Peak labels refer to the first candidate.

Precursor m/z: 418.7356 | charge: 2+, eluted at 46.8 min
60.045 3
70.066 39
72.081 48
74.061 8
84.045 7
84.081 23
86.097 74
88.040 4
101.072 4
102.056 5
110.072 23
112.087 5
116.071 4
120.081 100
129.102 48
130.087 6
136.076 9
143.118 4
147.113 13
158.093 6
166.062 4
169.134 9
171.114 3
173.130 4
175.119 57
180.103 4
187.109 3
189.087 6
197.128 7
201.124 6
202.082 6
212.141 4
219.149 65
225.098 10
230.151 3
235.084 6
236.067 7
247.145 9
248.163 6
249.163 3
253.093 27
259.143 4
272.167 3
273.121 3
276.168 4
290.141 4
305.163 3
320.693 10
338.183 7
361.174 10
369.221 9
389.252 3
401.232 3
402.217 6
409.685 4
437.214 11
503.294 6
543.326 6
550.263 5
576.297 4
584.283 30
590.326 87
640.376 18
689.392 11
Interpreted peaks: y1 175.12; y2 276.17; y3 389.25; y4 503.29; y5 590.33; y6 689.39; b2 247.15; y1-NH3 158.09; y2-NH3 259.14; a2 219.15; int VS 187.11; int SN 202.08; immonium S 60.05; immonium V 72.08; immonium T 74.06; immonium L/I 86.10; immonium R-NH3 112.09; immonium F 120.08
Peptide call: FVSNITR (0.99)
Mods: none; Molecular formula: C37H61N11O11; Backbone bonds with an ion: 6 of 6; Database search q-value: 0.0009; Order taken from the database: none

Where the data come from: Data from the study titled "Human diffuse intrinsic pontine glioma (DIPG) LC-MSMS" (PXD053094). Source species: Homo sapiens. The sample: material: anti-Flag immunoprecipitate from whole-cell lysate; extract: Flag affinity pull-down, SDS-PAGE gel bands. Digested with trypsin. Data were collected with HCD fragmentation on Q Exactive HF.